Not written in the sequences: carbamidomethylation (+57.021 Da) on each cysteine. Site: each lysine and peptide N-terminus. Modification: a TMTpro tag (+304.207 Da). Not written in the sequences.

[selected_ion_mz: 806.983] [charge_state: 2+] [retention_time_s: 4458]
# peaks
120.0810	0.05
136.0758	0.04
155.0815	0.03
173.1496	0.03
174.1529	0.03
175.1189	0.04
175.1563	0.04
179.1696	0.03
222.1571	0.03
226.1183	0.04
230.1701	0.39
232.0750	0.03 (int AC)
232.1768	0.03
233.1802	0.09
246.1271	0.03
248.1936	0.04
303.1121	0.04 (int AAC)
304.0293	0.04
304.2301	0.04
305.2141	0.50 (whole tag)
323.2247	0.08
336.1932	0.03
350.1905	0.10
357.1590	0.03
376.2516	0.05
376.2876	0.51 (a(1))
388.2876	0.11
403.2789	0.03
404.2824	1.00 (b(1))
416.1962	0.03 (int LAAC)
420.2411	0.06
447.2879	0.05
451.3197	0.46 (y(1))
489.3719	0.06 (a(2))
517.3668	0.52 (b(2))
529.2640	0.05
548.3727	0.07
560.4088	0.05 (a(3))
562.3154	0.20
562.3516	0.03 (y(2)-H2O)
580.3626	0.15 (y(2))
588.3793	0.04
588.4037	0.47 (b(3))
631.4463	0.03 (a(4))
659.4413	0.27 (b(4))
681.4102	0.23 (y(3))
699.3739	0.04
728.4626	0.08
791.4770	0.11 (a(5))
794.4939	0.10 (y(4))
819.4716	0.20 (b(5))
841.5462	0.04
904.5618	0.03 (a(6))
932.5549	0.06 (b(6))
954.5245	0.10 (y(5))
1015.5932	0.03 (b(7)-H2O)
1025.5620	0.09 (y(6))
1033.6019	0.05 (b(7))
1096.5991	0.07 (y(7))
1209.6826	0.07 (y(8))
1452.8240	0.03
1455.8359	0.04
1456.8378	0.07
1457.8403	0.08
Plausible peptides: {"VLAACLTEK": "99%"}
Modifications: only the fixed ones; Elemental formula: C59[13C]14H127N13[15N]4O20S; Calculated monoisotopic mass: 1611.9515 Da; Explained intensity: 70%; Backbone bonds with an ion: 8 of 8; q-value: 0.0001; Precursor neutral mass: 1611.951 Da; Residues the ladder does not order: none

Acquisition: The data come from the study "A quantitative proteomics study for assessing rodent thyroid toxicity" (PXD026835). Material from Rattus norvegicus was analysed. Experimental condition: strain: Wistar (RjHan:WI), male; material: liver; fraction: 2. Peptides were produced with trypsin as the protease. Measured on Q Exactive HF (HCD).